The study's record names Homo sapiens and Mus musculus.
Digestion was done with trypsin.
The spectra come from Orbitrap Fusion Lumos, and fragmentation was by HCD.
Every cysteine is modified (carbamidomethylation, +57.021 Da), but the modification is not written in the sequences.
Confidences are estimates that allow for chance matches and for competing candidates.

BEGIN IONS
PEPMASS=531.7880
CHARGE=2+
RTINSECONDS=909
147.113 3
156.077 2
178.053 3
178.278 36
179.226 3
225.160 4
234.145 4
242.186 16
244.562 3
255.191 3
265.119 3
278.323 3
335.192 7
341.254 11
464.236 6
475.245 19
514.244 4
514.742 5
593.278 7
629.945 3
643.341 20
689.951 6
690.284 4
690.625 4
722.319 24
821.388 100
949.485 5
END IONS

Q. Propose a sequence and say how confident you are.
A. LKVEEETSK
Probability correct: 99%
Competing matches: n/a

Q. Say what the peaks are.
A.
ion	m/z
y1	147.113
b2-NH3	225.160
y2	234.145
b2	242.186
y3	335.192
b3	341.254
y4	464.236
y8 2+	475.245
y5	593.278
y6	722.319
y7	821.388
y8	949.485